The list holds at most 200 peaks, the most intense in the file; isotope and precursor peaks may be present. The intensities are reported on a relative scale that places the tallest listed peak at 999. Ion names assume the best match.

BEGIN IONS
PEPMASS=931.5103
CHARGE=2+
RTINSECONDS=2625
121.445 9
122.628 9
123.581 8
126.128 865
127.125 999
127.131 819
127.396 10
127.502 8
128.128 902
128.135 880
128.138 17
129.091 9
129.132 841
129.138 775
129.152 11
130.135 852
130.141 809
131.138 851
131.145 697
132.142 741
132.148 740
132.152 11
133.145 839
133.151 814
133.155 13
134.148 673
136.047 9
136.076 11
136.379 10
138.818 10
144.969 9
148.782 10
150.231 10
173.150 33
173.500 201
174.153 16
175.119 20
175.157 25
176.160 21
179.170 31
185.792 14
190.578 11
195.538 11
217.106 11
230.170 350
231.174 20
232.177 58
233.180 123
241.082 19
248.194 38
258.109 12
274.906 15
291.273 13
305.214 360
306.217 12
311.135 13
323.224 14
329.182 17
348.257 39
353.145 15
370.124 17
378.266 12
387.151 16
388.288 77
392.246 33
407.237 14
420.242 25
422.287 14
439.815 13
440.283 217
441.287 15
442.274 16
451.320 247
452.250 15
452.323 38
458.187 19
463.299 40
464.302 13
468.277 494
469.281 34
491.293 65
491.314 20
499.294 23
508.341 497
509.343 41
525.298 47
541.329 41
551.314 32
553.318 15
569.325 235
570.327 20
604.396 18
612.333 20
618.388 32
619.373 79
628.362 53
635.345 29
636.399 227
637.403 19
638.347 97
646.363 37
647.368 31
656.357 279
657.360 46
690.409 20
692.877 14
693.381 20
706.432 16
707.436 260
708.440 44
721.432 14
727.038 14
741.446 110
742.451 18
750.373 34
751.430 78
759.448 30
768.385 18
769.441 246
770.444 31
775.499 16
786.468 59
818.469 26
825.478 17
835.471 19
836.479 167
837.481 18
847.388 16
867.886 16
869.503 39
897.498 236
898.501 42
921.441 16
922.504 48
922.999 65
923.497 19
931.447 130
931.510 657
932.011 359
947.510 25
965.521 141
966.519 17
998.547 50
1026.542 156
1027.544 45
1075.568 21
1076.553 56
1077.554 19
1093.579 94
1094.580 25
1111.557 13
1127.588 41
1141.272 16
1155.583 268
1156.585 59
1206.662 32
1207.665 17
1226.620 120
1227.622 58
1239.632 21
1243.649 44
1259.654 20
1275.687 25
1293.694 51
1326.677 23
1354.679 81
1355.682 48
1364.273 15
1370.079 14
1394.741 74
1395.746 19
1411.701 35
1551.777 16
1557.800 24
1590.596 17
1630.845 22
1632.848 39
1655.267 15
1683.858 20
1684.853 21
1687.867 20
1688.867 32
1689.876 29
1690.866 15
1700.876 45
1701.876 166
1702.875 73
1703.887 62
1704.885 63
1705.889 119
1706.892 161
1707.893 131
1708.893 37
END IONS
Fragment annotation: reporter = 126.128; reporter = 127.125; reporter = 127.131; reporter = 128.128; reporter = 128.135; reporter = 128.138; reporter = 129.132; reporter = 129.138; reporter = 130.135; reporter = 130.141; reporter = 131.138; reporter = 131.145; reporter = 132.142; reporter = 132.148; reporter = 132.152; reporter = 133.145; reporter = 133.151; reporter = 133.155; reporter = 134.148; imm. Y = 136.076; int(QE) = 258.109; tag ion = 305.214; tag ion isotope = 306.217; int(SLQ) = 329.182; int(QEE) = 387.151; a1 = 440.283; a1 isotope = 441.287; y1 = 451.320; y1 isotope = 452.323; int(QEEA) = 458.187; b1 = 468.277; b1 isotope = 469.281; y2-17 = 491.314; y2 = 508.341; y2 isotope = 509.343; a2 = 541.329; b2-18 = 551.314; b2 = 569.325; b2 isotope = 570.327; y3-18 = 618.388; y3-17 = 619.373; a3 = 628.362; y3 = 636.399; y3 isotope = 637.403; b3-18 = 638.347; b3 = 656.357; b3 isotope = 657.360; y4-17 = 690.409; y4 = 707.436; y4 isotope = 708.440; a4 = 741.446; a4 isotope = 742.451; b4-18 = 751.430; b4 = 769.441; b4 isotope = 770.444; y5-18 = 818.469; y5 = 836.479; y5 isotope = 837.481; a5 = 869.503; b5 = 897.498; b5 isotope = 898.501; precursor-18^2 = 922.504; precursor-17^2 = 922.999; precursor-17^2 isotope = 923.497; precursor^2 = 931.510; precursor^2 isotope = 932.011; y6-18 = 947.510; y6 = 965.521; y6 isotope = 966.519; a6 = 998.547; b6 = 1026.542; b6 isotope = 1027.544; y7-18 = 1075.568; y7-17 = 1076.553; y7-17 isotope = 1077.554; y7 = 1093.579; y7 isotope = 1094.580; a7 = 1127.588; b7 = 1155.583; b7 isotope = 1156.585; y8 = 1206.662; y8 isotope = 1207.665; b8 = 1226.620; b8 isotope = 1227.622; y9-18 = 1275.687; y9 = 1293.694; a9 = 1326.677; b9 = 1354.679; b9 isotope = 1355.682; y10 = 1394.741; y10 isotope = 1395.746; b10 = 1411.701
Possible identities:
#1 [+304.2071]-YTSLQEEAQGK[+304.2071], 99%
Mods: a TMTpro tag on the N-terminus and a TMTpro tag on K11
Monoisotopic mass: 1861.0078 Da
Matched intensity: 85%
Backbone bonds with an ion: 10 of 10
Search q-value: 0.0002
Neutral mass: 1861.006 Da
Order not fixed by the main ion series: none

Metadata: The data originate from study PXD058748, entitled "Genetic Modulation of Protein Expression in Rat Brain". Taxon: Rattus norvegicus. Sample conditions: material: whole brain. enzyme=trypsin. Instrument and fragmentation method: Orbitrap Fusion, HCD.